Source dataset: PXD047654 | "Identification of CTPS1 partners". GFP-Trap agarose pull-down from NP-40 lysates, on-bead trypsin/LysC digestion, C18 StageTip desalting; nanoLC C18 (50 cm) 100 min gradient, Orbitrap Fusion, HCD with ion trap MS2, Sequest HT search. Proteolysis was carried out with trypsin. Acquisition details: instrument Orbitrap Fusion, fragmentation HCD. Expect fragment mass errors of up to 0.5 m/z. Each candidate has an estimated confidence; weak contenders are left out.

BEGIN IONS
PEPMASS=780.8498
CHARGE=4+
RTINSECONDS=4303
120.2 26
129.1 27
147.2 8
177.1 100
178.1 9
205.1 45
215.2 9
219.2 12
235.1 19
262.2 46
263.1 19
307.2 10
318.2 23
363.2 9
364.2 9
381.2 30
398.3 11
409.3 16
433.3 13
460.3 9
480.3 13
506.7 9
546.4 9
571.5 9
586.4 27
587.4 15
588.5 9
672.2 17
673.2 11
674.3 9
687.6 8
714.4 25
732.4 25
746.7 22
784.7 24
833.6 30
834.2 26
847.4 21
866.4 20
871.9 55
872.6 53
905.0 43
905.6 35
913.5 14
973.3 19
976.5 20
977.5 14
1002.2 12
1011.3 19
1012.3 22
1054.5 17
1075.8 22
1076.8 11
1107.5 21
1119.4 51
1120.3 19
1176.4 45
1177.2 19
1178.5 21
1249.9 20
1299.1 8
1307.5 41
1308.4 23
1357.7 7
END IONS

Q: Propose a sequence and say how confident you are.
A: GFGFVDFNSEEDAKAAKEAMEDGEIDGNK [very high, 99%]

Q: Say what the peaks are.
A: 120.2 is Imm-F, 129.1 is y1-H2O, 147.2 is y1, 177.1 is a2, 205.1 is b2, 262.2 is b3, 318.2 is y3, 381.2 is a4, 409.3 is b4, 433.3 is y4, 480.3 is a5, 546.4 is y5, 714.4 is y7-H2O, 732.4 is y7, 784.7 is y22³⁺, 833.6 is y23³⁺, 847.4 is y8, 866.4 is b8-H2O, 871.9 is y24³⁺, 905.0 is y25³⁺, 976.5 is y9, 977.5 is y9 M+1, 1011.3 is y19²⁺, 1075.8 is y20²⁺, 1107.5 is y10, 1119.4 is y21²⁺, 1176.4 is y22²⁺, 1178.5 is y11, 1249.9 is y23²⁺, 1307.5 is y12 or y24²⁺

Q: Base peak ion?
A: It is a2 at m/z 177.1: the first 2 residues (GF), charge 1+, minus CO.

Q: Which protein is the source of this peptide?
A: Nucleolin (NCL, P19338), residues 611 to 639.